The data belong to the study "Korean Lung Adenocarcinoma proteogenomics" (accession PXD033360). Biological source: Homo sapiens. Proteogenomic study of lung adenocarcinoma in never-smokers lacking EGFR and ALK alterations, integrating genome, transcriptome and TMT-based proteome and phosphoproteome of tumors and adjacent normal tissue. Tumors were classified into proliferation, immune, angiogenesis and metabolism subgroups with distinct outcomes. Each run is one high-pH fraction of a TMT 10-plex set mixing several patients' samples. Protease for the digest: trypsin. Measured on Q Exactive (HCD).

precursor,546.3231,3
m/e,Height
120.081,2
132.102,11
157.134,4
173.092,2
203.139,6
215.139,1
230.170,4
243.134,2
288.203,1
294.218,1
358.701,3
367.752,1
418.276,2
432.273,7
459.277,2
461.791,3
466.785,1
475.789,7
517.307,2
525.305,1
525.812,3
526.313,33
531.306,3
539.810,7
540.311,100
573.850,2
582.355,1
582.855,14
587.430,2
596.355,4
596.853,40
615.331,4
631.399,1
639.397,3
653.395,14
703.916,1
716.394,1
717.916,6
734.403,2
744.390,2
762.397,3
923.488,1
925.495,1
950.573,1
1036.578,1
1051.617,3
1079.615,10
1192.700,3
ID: [+229.1629]-K[+229.1629]FESEILEAI
Chance of being right: 99%
Chemical formula: C70[13C]8H127N13[15N]2O22; Calculated monoisotopic mass: 1635.9489 Da; Explained intensity: 68%; Bond coverage: 9 of 9; From protein: ATP-dependent RNA helicase A (DHX9, Q08211); Species: Homo sapiens; Measured neutral mass: 1635.947 Da
Fragment annotation:
ion	m/z
immonium F	120.081
y1	132.102
y2	203.139
EI-CO internal	215.139
intact tag	230.170
EI internal	243.134
b1(2+)	294.218
b2(2+)	367.752
b3(2+)	432.273
b4-H2O(2+)	466.785
b4(2+)	475.789
b5-H2O(2+)	531.306
b5(2+)	540.311
b1	587.430
b6(2+)	596.853
b7(2+)	653.395
b8(2+)	717.916
b4	950.573
a5	1051.617
b5	1079.615
b6	1192.700